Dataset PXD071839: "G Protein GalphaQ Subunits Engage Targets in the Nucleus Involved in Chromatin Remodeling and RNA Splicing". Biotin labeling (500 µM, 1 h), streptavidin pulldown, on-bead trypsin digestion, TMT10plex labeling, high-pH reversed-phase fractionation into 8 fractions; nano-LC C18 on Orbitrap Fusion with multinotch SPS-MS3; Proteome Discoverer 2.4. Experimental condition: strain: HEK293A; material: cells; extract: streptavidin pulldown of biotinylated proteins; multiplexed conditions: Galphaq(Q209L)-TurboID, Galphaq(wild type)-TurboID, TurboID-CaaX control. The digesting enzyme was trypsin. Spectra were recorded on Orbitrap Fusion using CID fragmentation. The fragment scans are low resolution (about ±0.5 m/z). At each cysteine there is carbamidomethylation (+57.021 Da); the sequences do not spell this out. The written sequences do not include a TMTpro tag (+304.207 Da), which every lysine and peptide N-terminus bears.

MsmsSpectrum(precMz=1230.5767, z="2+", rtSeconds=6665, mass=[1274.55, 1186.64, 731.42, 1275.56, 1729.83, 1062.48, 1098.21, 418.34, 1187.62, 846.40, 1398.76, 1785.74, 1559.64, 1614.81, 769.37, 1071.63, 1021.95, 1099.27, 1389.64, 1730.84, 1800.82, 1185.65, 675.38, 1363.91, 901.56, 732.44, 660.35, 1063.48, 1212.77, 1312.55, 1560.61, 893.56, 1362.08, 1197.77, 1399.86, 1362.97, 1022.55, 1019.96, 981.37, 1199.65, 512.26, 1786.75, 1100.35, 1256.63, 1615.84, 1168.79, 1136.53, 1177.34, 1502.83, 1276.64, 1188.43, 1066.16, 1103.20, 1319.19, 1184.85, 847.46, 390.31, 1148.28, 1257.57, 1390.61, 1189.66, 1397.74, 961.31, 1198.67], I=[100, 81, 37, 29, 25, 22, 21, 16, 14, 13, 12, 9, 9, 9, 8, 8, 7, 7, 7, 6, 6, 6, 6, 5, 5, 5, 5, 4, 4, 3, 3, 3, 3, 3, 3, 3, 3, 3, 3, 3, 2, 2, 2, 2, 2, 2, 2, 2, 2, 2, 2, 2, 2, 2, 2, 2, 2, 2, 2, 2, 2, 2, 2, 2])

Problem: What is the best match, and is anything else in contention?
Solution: LPCPEGLDPDTDDAPEVCR (almost certain, 99%)

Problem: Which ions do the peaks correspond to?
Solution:
390.31  a1
418.34  b1
660.35  y5
675.38  b3
731.42  y6
732.44  y6+i
846.40  y7
847.46  y7+i
893.56  y16^2
901.56  b5
1021.95  y18^2
1062.48  y9
1063.48  y9+i
1071.63  b7
1186.64  b8
1187.62  b8+i
1256.63  y11-H2O
1274.55  y11
1275.56  y11+i
1389.64  y12
1390.61  y12+i
1398.76  b10
1399.86  b10+i
1559.64  y14
1560.61  y14+i
1614.81  b12
1615.84  b12+i
1729.83  b13
1730.84  b13+i
1785.74  y16
1786.75  y16+i
1800.82  b14

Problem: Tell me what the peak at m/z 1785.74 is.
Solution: m/z 1785.74 represents y16, namely the last 16 residues (PEGLDPDTDDAPEVCR), charge 1+.

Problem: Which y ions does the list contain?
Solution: y5, y6, y7, y9, y11, y12, y14, y16 and y18.